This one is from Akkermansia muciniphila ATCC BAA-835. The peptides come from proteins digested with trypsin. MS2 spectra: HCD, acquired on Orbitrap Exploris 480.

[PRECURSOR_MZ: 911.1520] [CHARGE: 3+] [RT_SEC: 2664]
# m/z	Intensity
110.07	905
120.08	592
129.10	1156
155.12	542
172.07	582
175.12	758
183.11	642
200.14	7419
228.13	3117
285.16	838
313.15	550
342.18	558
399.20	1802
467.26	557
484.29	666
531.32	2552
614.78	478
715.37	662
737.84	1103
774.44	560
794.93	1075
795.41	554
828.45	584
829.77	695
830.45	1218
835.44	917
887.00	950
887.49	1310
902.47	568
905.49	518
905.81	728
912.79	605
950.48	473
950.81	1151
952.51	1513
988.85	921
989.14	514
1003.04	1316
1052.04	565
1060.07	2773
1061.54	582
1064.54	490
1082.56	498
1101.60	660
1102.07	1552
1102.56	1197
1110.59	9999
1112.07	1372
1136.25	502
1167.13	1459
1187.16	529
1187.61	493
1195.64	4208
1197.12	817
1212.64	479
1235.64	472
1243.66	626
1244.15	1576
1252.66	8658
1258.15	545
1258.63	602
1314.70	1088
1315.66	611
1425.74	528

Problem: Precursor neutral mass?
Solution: 2730.434 Da, i.e. (m/z − 1.00728) × 3.

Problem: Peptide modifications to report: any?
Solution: No, there is none to report.

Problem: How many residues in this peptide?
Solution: Its length is 25 residues.

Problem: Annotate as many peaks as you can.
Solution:
m/z 175.12: y1 +R
m/z 531.32: y5
m/z 774.44: y7 +KD
m/z 794.93: y14²⁺
m/z 830.45: y15²⁺ +A
m/z 887.00: y16²⁺ +L
m/z 952.51: y17²⁺ +M
m/z 1003.04: y18²⁺ +T
m/z 1060.07: y19²⁺ +N
m/z 1110.59: y20²⁺ +T
m/z 1167.13: y21²⁺ +I
m/z 1195.64: y22²⁺ +G
m/z 1252.66: y23²⁺ +N
m/z 835.44: y23³⁺
m/z 228.13: b2 +NI
m/z 342.18: b3 +N
m/z 399.20: b4 +G
m/z 1235.64: b23²⁺
m/z 1102.07: y20-NH3²⁺
m/z 1243.66: y23-H2O²⁺
m/z 1244.15: y23-NH3²⁺
m/z 200.14: a2
m/z 905.49: precursor-NH3³⁺
m/z 172.07: internal NG
m/z 285.16: internal ING
m/z 887.49: y16²⁺+i

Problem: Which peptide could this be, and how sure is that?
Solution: NINGITNTMLASSLRELEKDGLVSR
Reliability: 99%